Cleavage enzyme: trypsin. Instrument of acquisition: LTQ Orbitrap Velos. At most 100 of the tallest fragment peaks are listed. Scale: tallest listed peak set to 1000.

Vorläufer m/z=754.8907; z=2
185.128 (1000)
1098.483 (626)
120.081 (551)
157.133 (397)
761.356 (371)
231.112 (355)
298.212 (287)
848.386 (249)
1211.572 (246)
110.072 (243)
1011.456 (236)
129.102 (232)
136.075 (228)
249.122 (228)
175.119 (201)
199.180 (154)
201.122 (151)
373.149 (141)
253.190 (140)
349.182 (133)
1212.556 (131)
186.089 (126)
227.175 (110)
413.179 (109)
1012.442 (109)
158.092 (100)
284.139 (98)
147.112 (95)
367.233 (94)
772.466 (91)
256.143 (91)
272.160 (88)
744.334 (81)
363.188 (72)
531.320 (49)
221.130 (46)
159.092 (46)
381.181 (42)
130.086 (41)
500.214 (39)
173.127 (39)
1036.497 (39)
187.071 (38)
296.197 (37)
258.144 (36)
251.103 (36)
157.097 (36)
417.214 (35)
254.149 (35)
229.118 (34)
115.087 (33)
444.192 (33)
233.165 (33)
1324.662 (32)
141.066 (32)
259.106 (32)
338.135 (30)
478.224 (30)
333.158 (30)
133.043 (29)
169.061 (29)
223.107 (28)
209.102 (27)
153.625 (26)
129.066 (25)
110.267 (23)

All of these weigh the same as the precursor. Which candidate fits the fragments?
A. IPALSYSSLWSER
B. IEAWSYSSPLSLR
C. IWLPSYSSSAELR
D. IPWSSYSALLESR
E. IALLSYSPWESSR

E, i.e. IALLSYSPWESSR. For the b and y ions, the match counts are 1 for A, 1 for B, 1 for C, 1 for D and 12 for E.

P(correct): 0.99
Identified fragments:
136.075	imm(Y)
157.133	a2+
158.092	y1-NH3+
159.092	imm(W)
173.127	int. LS-CO
175.119	y1+
185.128	b2+
199.180	int. LL-CO
201.122	int. LS
223.107	int. SY-CO
227.175	int. LL
251.103	int. SY
256.143	int. PW-CO
284.139	int. PW
298.212	b3+
338.135	int. SYS
349.182	y3+
381.181	y6++
413.179	int. PWE
478.224	y4+
500.214	int. SPWE
744.334	y6-NH3+
761.356	y6+
848.386	y7+
1011.456	y8+
1098.483	y9+
1211.572	y10+
1324.662	y11+